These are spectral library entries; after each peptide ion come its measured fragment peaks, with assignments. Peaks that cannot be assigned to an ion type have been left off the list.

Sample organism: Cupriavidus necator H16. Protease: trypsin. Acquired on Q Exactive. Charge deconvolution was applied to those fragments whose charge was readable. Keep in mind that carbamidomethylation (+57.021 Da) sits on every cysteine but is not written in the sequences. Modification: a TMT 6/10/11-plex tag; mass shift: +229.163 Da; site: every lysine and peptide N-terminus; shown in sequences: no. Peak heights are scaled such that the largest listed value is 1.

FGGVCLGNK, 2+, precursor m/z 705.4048
120.082; 0.14 [F immonium] | 230.171; 0.73 [cleaved tag] | 349.245; 0.08 [a1] | 376.277; 0.19 [y1] | 377.240; 0.09 [b1] | 434.262; 0.04 [b2] | 490.321; 0.04 [y2] | 491.283; 0.08 [b3] |
547.342; 0.12 [y3] | 562.357; 0.07 [a4] | 590.351; 0.07 [b4] | 660.426; 0.06 [y4] | 722.389; 0.03 [a5] | 750.383; 0.09 [b5] | 820.457; 0.09 [y5] | 863.466; 0.05 [b6] |
1033.568; 0.09 [y8] | 1409.801; 1.00 [precursor]
Match confidence: 0.99

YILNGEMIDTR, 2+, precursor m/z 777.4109
112.088; 0.06 [R-17 immonium] | 136.077; 0.08 [Y immonium] | 158.094; 0.07 [y1-17] | 175.120; 0.26 [y1] | 230.172; 0.45 [cleaved tag] | 259.142; 0.07 [y2-17] | 276.169; 1.00 [y2] | 365.241; 0.11 [a1] |
393.236; 0.26 [b1] | 506.321; 0.17 [b2] | 619.405; 0.10 [b3] | 821.386; 0.08 [y7]
Match confidence: 0.99